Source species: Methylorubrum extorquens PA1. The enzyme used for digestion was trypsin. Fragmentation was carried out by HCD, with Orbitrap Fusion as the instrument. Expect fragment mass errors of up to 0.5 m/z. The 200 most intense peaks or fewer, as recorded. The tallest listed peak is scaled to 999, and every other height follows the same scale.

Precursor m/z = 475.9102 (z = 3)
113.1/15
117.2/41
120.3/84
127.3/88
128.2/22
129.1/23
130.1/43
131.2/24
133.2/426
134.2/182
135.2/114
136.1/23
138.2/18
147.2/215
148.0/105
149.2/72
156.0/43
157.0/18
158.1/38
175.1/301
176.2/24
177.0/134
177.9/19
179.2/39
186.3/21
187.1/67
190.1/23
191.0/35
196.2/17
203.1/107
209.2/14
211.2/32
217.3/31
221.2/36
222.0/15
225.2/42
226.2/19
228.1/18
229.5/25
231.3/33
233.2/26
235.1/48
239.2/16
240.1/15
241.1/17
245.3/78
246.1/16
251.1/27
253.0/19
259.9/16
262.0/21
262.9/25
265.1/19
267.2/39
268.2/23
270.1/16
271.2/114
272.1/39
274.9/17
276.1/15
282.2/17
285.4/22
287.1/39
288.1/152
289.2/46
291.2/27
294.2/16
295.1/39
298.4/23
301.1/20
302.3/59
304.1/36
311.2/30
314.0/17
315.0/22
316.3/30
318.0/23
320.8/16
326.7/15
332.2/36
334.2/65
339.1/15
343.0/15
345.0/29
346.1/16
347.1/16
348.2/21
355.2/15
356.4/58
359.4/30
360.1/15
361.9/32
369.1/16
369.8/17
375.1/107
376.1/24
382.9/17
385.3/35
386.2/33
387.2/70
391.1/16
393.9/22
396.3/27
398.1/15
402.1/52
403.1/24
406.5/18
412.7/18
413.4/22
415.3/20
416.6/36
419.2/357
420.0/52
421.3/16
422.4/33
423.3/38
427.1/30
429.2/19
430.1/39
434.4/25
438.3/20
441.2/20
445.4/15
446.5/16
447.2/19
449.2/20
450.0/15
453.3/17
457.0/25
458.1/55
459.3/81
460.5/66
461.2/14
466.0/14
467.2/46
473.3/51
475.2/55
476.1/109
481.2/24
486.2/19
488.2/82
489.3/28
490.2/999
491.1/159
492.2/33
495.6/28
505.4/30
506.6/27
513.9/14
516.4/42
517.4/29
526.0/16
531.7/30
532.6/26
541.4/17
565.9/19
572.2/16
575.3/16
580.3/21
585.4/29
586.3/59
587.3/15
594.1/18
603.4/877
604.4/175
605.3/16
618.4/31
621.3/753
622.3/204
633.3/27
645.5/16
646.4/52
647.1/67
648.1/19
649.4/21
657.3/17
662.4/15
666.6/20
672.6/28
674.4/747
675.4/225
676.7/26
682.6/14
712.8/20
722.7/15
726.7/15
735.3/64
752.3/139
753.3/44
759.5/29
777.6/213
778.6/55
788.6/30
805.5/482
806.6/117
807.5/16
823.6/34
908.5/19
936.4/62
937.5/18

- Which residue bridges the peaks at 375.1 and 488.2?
  A residue mass of 113.1, that of leucine or isoleucine (L/I), matches the observed gap of 113.1.

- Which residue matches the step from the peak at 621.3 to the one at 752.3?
  Subtraction gives 131.0, which matches the residue mass of methionine (M) (131.0).

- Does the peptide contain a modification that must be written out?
  No modifications to list.

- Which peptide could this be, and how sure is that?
  RFAIDAMMAMIR - high, 99%

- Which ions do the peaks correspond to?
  [(120.3, "imm. F"), (175.1, "y1"), (271.2, "y2-NH3"), (288.1, "y2"), (304.1, "b2"), (375.1, "b3"), (376.1, "b3+i"), (419.2, "y3"), (420.0, "y3+i"), (488.2, "b4"), (489.3, "b4+i"), (490.2, "y4"), (491.1, "y4+i"), (603.4, "b5"), (604.4, "b5+i"), (621.3, "y5"), (622.3, "y5+i"), (674.4, "b6"), (675.4, "b6+i"), (752.3, "y6"), (753.3, "y6+i"), (805.5, "b7"), (806.6, "b7+i"), (936.4, "b8"), (937.5, "b8+i")]

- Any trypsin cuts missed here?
  The count is 1, after R1.

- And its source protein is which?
  Arginine--tRNA ligase (argS, A9W7L3), residues 234 to 245.

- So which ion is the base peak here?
  The annotation at m/z 490.2 is y4, which stands for the last 4 residues (AMIR), charge 1+.